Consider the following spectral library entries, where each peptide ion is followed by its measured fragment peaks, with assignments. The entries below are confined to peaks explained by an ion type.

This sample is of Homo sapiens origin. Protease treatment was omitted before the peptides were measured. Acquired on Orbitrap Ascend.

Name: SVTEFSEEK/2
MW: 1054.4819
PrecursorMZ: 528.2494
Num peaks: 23
120.081 4 imm F
129.102 6 y1-H2O
130.086 2 y1-NH3
147.113 2 y1
159.113 43 a2
173.128 1 internal-VT-CO
183.113 2 internal-VT-H2O
187.107 6 b2
201.124 2 internal-VT
203.103 6 internal-TE-CO
213.087 2 internal-TE-H2O
231.098 6 internal-TE
258.145 2 y2-H2O
276.155 3 y2
288.156 2 b3
417.199 2 b4
474.224 4 y4-H2O
492.230 5 y4
493.191 2 internal-EFSE
621.282 2 y5-H2O
639.299 19 y5
768.341 13 y6
869.390 100 y7
Confidence: high, 99%

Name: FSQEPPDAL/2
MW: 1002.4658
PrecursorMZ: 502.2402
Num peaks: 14
120.081 58 imm F
132.102 31 y1
203.140 18 y2
284.125 12 internal-PDA
310.140 54 internal-PPD
363.165 7 b3
381.178 16 internal-PPDA
415.220 11 y4
492.209 40 b4
494.262 13 y5-H2O
512.272 100 y5
589.264 11 b5
801.341 13 b7
872.372 57 b8
Confidence: high, 99%

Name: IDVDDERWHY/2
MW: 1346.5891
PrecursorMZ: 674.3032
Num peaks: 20
110.071 4 imm H
136.076 14 imm Y
159.092 2 imm W
182.082 5 y1
201.124 6 a2
229.118 9 b2
319.140 6 y2
330.130 2 internal-DVD
453.199 2 y6^2+
505.215 3 y3
510.713 2 y7^2+
687.280 3 b6
790.363 13 y5
843.390 4 b7
905.393 14 y6
1020.418 20 y7
1029.463 8 b8
1119.490 45 y8
1234.516 37 y9
1347.591 100 p
Confidence: high, 99%

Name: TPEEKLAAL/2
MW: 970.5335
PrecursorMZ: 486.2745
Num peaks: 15
132.102 14 y1
171.113 10 a2
199.108 8 b2
203.139 10 y2
420.726 5 b8^2+
477.269 4 p-H2O^2+
484.243 4 internal-PEEK
597.323 4 internal-PEEKL
644.399 5 y6
698.372 4 b6
741.413 11 a7
769.414 9 b7
773.440 13 y7
870.492 100 y8
971.541 45 p
Confidence: high, 99%